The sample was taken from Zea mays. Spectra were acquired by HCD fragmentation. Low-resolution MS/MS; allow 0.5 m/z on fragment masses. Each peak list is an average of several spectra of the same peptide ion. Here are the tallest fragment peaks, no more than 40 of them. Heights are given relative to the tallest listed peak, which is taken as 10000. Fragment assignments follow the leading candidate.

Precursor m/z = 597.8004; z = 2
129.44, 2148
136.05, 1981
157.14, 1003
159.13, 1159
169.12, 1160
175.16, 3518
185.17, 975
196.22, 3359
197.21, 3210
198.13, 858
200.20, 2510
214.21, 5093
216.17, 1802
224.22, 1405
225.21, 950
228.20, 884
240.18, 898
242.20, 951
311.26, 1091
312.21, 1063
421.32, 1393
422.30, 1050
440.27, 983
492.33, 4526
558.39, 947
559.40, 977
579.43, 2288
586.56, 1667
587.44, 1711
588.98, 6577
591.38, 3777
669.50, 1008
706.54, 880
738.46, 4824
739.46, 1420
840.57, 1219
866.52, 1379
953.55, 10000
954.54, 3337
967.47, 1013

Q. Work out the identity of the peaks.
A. y1 +R (175.16) | y3 +MD (421.32) | y4 +A (492.33) | y5 +V (591.38) | y6 +F (738.46) | y7 +Q (866.52) | y8 +S (953.55) | b2 +QI (242.20) | y1-H2O (157.14) | b2-H2O (224.22) | b3-H2O (311.26) | b4-NH3 (440.27) | b5-NH3 (587.44) | a2 (214.21) | prec-H2O++ (588.98) | y6 M+1 (739.46) | y8 M+1 (954.54)

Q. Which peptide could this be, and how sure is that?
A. QISQFVAMDR (firm)